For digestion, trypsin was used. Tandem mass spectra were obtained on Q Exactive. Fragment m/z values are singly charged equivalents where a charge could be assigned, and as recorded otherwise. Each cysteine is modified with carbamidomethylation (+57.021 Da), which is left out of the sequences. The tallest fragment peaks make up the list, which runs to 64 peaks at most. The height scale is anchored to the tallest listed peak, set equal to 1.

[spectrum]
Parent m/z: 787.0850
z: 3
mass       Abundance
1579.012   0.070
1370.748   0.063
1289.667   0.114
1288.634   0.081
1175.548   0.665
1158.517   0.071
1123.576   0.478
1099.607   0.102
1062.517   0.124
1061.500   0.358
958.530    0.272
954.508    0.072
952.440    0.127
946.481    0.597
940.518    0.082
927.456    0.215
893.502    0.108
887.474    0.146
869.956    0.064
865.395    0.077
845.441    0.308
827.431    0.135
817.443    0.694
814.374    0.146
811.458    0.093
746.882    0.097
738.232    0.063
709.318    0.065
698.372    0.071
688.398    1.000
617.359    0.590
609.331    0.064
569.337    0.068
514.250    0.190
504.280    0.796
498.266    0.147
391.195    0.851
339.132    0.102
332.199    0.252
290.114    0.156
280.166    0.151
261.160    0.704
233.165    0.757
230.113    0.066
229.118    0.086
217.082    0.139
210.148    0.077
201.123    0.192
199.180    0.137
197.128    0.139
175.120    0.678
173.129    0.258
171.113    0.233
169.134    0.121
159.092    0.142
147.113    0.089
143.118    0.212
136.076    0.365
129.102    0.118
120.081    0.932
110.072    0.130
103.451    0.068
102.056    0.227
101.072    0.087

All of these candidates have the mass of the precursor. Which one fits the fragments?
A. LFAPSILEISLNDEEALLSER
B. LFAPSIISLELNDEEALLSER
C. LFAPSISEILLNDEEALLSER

C. The number of matched b and y ions is 13 for A, 13 for B and 15 for C.

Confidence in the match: 0.99
Peak annotations: 102.056 is imm E, 120.081 is imm F, 173.129 is int(SI-CO), 175.120 is y1+, 201.123 is int(SI), 217.082 is int(SE), 233.165 is a2+, 261.160 is b2+, 332.199 is b3+, 391.195 is y3+, 498.266 is b5-H2O+, 504.280 is y4+, 514.250 is int(PSISE), 617.359 is y5+, 688.398 is y6+, 817.443 is y7+, 827.431 is b8-H2O+, 845.441 is b8+, 940.518 is b9-H2O+, 946.481 is y8+, 958.530 is b9+, 1061.500 is y9+, 1123.576 is y20++, 1158.517 is y10-NH3+, 1175.548 is y10+, 1288.634 is y11+